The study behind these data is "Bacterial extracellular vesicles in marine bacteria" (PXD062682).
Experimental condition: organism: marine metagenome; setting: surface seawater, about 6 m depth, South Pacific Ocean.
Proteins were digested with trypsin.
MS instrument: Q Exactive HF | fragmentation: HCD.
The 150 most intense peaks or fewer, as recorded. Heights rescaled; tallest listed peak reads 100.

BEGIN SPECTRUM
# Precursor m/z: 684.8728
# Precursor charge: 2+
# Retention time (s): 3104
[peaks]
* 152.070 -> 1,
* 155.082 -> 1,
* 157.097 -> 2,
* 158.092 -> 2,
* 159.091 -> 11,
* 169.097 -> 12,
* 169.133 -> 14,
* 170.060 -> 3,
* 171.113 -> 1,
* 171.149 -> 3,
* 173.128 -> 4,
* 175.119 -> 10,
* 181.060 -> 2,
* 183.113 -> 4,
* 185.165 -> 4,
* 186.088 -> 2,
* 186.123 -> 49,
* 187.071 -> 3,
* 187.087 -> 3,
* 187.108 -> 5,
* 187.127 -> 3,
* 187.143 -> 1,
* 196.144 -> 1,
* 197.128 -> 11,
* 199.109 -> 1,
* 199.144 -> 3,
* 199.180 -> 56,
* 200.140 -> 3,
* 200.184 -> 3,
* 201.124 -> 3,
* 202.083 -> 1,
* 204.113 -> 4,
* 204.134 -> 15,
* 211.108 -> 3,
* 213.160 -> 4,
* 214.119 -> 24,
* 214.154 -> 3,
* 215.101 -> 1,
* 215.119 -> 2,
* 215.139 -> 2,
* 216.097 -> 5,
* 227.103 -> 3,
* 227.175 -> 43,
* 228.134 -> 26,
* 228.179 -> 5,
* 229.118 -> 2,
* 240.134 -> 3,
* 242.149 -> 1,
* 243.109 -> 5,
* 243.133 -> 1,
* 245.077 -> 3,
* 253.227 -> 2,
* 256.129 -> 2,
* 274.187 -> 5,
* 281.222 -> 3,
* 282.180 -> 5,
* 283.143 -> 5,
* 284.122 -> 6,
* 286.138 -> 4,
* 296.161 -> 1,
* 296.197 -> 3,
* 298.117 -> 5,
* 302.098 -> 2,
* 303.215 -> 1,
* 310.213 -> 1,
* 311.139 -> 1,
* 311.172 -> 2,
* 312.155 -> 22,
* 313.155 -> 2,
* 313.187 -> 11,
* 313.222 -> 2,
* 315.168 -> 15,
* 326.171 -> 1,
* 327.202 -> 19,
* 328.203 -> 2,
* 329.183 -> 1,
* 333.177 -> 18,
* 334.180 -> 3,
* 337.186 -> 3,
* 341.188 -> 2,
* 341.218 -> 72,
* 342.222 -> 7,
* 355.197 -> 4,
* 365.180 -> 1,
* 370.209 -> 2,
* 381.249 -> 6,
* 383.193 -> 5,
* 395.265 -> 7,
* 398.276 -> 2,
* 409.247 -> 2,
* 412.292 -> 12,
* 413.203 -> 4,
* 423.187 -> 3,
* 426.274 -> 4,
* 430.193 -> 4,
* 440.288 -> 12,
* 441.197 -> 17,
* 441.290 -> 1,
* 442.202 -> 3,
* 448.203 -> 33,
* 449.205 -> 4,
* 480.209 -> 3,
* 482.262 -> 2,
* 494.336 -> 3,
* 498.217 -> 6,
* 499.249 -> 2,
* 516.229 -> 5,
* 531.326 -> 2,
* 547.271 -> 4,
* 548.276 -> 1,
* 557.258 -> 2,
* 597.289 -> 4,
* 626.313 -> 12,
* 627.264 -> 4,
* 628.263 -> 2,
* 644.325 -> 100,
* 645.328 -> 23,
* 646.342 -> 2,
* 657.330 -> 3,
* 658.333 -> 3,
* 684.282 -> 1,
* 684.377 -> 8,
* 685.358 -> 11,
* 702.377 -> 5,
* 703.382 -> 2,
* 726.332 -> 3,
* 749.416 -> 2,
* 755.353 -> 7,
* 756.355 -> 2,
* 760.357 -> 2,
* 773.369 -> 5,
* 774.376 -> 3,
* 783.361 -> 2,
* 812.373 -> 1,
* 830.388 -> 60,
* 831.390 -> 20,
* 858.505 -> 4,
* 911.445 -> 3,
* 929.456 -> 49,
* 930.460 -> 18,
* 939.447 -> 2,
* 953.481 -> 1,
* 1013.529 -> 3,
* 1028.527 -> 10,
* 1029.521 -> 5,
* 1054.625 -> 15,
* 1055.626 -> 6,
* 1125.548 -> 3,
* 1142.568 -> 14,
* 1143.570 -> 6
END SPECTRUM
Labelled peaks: 204.13 [y2] | 333.18 [y3] | 448.20 [y4] | 547.27 [y5] | 644.33 [y6] | 773.37 [y7] | 830.39 [y8] | 929.46 [y9] | 1028.53 [y10] | 1142.57 [y11] | 227.18 [b2] | 341.22 [b3] | 440.29 [b4] | 186.12 [y2-H2O] | 187.11 [y2-NH3] | 315.17 [y3-H2O] | 430.19 [y4-H2O] | 626.31 [y6-H2O] | 755.35 [y7-H2O] | 812.37 [y8-H2O] | 911.45 [y9-H2O] | 1125.55 [y11-NH3] | 199.18 [a2] | 313.22 [a3] | 412.29 [a4] | 157.10 [internal-VG] | 169.13 [internal-PV-CO] | 171.15 [internal-VV-CO] | 187.07 [internal-GE] | 197.13 [internal-PV] | 199.11 [internal-EP-CO] | 199.14 [internal-VV] | 200.14 [internal-LN-CO] | 214.12 [internal-NV] | 215.10 [internal-VD] | 227.10 [internal-EP] | 228.13 [internal-LN] | 245.08 [internal-DE] | 284.12 [internal-GEP] | 286.14 [internal-VGE] | 302.10 [internal-DEG] | 312.16 [internal-PVD] | 313.19 [internal-NVV] | 326.17 [internal-EPV] | 327.20 [internal-LNV] | 370.21 [internal-NVVG] | 383.19 [internal-VGEP] | 426.27 [internal-LNVV] | 441.20 [internal-EPVD] | 498.22 [internal-PVDEG] | 200.18 [a2 isotope] | 228.18 [b2 isotope] | 313.16 [internal-PVD isotope] | 328.20 [internal-LNV isotope] | 334.18 [y3 isotope] | 342.22 [b3 isotope] | 441.29 [b4 isotope] | 442.20 [internal-EPVD isotope] | 449.21 [y4 isotope] | 548.28 [y5 isotope] | 645.33 [y6 isotope] | 756.36 [y7-H2O isotope] | 774.38 [y7 isotope] | 831.39 [y8 isotope] | 930.46 [y9 isotope] | 1029.52 [y10 isotope] | 1143.57 [y11 isotope]
Ranked matches:
1. ILNVVGEPVDEGK (confidence 99%)
Chemical formula: C60H101N15O21
Theoretical neutral mass: 1367.7296 Da
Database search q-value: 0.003
Neutral mass: 1367.731 Da